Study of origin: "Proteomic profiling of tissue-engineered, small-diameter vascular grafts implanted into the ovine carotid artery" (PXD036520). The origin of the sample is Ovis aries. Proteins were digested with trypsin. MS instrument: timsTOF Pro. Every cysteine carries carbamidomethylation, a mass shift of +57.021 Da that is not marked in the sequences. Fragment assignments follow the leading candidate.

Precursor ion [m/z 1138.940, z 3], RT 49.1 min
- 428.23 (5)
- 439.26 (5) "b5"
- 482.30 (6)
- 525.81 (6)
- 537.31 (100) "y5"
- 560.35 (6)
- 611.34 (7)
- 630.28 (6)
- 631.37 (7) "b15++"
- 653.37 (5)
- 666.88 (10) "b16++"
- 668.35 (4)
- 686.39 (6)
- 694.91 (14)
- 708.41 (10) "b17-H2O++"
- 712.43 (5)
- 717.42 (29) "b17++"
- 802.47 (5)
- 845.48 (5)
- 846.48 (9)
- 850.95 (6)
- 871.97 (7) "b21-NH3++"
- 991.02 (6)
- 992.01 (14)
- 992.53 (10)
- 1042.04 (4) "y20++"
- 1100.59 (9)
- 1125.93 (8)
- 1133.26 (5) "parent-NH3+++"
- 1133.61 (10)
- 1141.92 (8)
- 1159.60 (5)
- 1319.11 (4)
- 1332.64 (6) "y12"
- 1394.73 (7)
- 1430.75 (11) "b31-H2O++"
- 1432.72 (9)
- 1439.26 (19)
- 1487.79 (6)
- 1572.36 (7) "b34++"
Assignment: KPAAALSAAPVAAAAATPASAPLLDFGN[Deamidated]DFVPPAPR
Confidence: toss-up, 40%
Alternative assignments: KPAAALSAAPVAAAAATPASAPLLDFGNDFVPPAPR with an M+1 precursor - long shot, 10%
Deamidation and a 13C precursor both add about 1 Da.